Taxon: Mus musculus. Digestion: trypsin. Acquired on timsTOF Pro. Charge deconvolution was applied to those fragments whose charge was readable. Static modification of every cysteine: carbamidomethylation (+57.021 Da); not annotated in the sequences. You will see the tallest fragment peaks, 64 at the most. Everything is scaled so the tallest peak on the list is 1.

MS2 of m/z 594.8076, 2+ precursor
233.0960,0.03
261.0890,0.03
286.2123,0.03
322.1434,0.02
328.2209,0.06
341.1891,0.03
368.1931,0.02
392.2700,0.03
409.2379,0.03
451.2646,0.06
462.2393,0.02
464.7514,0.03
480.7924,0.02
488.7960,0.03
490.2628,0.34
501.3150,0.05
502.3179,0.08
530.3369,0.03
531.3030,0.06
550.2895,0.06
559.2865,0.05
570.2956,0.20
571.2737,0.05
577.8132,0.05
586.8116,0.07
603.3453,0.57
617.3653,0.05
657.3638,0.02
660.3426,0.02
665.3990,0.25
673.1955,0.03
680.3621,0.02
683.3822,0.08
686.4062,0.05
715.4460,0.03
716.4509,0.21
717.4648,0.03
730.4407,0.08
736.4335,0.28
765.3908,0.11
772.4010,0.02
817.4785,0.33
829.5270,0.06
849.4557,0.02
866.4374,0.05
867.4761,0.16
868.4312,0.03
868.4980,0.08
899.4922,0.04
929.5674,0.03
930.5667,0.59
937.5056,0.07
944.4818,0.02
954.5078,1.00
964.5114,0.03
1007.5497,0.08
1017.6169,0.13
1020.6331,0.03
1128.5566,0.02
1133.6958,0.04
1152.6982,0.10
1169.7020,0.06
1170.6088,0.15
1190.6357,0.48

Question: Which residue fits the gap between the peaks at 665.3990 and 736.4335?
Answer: Delta = 71.0345; match: alanine (A) (residue mass 71.0371).

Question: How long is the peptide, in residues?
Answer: Peptide length = 9 residues.

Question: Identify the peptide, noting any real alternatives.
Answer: AYSMAK[hydroxyisobutyryl]YLR
Estimated confidence: 90%

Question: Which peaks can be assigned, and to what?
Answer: 451.2646 -> y3; 665.3990 -> y4; 736.4335 -> y5; 867.4761 -> y6; 954.5078 -> y7; 559.2865 -> y8^2; 322.1434 -> b3; 550.2895 -> y8-H2O^2

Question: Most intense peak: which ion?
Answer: m/z 954.5078, ion y7, the last 7 residues (SMAKYLR), charge 1+.

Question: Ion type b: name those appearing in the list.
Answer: b3.

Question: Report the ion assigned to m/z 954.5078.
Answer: You are looking at y7 at m/z 954.5078, which corresponds to the last 7 residues (SMAKYLR), charge 1+.